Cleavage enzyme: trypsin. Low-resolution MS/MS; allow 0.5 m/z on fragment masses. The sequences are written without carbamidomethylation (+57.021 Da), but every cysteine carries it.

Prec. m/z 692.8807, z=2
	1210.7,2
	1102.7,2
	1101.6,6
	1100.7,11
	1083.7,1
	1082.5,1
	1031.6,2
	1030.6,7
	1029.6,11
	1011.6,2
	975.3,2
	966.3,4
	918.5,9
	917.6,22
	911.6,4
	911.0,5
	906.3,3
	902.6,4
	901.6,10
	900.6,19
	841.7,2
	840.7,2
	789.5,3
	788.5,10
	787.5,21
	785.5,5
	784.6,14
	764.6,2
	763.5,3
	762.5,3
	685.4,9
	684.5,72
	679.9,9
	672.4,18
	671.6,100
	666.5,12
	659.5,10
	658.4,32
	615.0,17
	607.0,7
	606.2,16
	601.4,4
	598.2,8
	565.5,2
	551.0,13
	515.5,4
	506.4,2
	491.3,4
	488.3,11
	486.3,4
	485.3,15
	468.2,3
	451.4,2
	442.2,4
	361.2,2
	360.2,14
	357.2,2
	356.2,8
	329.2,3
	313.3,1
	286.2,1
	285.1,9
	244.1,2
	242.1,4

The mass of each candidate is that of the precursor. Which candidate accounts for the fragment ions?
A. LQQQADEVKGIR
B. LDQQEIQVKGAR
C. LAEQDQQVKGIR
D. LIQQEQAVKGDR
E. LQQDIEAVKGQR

E

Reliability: near certain, 99%
Peak identities:
ion	m/z
y_6	658.4
y_7	787.5
y_8	900.6
b_4	485.3
y_3	360.2
y_4	488.3
y_6 isotope	659.5
y_8 isotope	901.6
y_7 isotope	788.5
y_2-H2O	285.1
b_5	598.2
b_4 isotope	486.3
b_2	242.1
b_4-NH3	468.2
y_3 isotope	361.2
b_11	1210.7
b_10	1082.5